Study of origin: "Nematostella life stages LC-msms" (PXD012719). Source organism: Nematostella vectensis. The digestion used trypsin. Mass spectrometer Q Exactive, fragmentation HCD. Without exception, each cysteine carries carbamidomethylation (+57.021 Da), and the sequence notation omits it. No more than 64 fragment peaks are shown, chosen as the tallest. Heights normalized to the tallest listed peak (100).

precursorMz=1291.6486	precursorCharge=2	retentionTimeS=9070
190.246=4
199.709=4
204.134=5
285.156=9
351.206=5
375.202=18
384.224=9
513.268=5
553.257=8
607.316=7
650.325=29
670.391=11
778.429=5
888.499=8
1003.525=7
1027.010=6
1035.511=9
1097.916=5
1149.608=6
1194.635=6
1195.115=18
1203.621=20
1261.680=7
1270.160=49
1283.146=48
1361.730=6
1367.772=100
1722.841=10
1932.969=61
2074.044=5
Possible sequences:
1. [Carbamyl]-LQVEHPITEMTTGVDIVEQMIR | very low
Precursor neutral mass: 2581.283 Da
Assigned peaks: 285.156: b2, 384.224: b3, 513.268: b4, 650.325: b5, 888.499: y7, 1003.525: y8, 1027.010: y18-NH3²⁺, 1283.146: precursor-NH3²⁺, 1722.841: y15, 1932.969: y17